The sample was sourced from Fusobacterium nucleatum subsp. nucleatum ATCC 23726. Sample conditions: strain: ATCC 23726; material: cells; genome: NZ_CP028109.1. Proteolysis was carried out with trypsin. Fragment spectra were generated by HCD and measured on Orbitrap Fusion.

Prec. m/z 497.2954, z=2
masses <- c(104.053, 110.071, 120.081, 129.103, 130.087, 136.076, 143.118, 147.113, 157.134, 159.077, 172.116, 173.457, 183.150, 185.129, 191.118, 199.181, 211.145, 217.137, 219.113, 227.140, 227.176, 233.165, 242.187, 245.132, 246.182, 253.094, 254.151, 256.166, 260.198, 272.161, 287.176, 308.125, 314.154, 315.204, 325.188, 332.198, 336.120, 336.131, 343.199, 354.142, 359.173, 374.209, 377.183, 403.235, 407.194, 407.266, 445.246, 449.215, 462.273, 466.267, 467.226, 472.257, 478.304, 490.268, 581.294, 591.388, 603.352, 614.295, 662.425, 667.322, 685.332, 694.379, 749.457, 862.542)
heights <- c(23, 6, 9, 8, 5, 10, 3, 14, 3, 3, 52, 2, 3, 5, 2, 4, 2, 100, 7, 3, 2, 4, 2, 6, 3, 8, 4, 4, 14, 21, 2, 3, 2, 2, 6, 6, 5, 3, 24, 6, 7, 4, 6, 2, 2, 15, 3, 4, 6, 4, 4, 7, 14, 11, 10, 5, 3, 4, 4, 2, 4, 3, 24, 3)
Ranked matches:
1. MISAIAFLK - 70%
2. MLSAIAFLK - 25%
The I/L forms fit the peaks equally well.
Precursor neutral mass: 992.576 Da
Peak identities for the first candidate:
104.05	immonium M
120.08	immonium F
129.10	y1-H2O
130.09	y1-NH3
147.11	y1
157.13	int AI-CO
159.08	int SA
185.13	int AI
191.12	int AF-CO
217.14	a2
219.11	int AF
242.19	y2-H2O
245.13	b2
254.15	int ISA-H2O
256.17	int AIA
260.20	y2
272.16	int ISA
314.15	b3-H2O
332.20	int IAF
343.20	int SAIA
403.24	int AIAF
407.27	y3
478.30	y4
591.39	y5
662.43	y6
749.46	y7
862.54	y8